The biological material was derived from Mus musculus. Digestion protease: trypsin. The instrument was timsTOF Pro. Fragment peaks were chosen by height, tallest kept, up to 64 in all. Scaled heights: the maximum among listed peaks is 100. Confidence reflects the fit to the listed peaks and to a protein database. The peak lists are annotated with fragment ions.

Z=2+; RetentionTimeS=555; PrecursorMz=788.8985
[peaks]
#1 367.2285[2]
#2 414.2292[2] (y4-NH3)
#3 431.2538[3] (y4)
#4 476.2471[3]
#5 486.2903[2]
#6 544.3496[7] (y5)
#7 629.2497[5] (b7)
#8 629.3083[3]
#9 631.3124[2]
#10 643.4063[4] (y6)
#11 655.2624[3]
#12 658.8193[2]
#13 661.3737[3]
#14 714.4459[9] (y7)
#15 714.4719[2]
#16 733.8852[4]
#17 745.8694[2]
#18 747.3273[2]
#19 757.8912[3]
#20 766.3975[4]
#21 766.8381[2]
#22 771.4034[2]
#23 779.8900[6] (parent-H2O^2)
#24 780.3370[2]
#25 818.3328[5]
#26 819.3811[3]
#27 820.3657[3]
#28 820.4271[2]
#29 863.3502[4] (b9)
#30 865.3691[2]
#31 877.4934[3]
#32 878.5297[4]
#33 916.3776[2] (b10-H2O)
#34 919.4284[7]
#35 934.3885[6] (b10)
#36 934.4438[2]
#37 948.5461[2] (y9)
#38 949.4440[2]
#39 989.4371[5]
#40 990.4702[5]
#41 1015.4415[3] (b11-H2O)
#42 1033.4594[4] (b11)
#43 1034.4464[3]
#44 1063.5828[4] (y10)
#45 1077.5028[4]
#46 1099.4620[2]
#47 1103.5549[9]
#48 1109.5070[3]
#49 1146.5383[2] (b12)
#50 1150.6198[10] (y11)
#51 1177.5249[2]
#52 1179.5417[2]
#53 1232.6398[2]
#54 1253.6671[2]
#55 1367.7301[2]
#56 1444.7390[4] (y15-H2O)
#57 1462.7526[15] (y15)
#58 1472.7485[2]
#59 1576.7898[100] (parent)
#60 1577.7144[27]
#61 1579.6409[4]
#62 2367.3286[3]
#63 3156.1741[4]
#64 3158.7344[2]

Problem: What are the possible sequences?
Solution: {"[+57.0215]-GPGGTSDAYAVIQVGK": "fairly high"}

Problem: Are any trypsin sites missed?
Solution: Zero missed sites.

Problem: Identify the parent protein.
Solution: Rab11 family-interacting protein 1 (Rab11fip1, Q9D620), residues 34 to 49.

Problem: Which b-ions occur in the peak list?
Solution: b7, b9, b10, b11 and b12.

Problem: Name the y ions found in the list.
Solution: y4, y5, y6, y7, y9, y10, y11 and y15.